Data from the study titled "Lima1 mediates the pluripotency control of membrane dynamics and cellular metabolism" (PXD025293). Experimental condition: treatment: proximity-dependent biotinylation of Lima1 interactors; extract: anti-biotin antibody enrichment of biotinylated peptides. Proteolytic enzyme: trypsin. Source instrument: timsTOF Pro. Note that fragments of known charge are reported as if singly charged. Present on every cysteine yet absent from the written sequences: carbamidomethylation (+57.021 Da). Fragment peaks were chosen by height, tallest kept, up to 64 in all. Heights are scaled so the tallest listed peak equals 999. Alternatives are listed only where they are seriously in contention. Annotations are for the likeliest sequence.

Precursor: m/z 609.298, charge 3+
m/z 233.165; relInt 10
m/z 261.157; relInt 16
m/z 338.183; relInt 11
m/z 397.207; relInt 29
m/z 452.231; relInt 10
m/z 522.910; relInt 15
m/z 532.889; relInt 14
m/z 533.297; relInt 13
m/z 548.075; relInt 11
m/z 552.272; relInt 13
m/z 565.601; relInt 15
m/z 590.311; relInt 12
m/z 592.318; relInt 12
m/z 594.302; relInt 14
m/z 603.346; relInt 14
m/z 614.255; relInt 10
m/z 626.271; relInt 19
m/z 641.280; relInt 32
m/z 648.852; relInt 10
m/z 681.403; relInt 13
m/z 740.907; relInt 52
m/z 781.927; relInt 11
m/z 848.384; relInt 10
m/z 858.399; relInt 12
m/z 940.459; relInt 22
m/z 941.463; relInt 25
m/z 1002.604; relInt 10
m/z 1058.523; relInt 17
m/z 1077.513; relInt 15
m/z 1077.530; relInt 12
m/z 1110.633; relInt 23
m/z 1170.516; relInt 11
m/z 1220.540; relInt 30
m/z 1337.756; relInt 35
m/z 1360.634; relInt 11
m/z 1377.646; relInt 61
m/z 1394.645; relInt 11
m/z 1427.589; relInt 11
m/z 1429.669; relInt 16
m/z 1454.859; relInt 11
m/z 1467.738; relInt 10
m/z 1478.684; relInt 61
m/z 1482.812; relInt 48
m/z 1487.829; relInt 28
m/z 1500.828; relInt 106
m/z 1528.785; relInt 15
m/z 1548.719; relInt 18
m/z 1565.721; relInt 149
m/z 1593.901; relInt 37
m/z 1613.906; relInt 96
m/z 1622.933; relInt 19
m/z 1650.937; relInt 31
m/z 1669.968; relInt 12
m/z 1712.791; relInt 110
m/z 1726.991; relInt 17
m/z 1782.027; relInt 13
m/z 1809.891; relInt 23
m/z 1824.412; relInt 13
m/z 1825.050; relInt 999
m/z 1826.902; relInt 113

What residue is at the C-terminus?
Lysine [K].

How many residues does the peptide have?
15 amino acid residues.

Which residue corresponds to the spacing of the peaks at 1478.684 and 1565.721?
The difference is 87.037, which corresponds to serine (S), residue mass 87.032.

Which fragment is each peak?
{"y3 +YSK": 397.207, "y5 +ED": 641.280, "y8 +SLV": 940.459, "y9 +H": 1077.513, "y11 +HY": 1377.646, "y12 +T": 1478.684, "y13 +S": 1565.721, "y14 +F": 1712.791, "b2 +LF": 261.157, "b12": 1429.669, "y14-NH3++": 848.384, "a2": 233.165, "internal HSL": 338.183, "y8 M+1": 941.463}

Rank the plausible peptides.
LFSTHYHSLVEDYSK [99%]

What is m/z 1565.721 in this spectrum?
Peak m/z 1565.721 -> y13: the last 13 residues (STHYHSLVEDYSK), charge 1+.

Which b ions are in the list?
b2 and b12.

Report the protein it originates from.
DNA mismatch repair protein Msh6 (Msh6, P54276), residues 1242 to 1256.

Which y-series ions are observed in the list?
y3, y5, y8, y9, y11, y12, y13 and y14.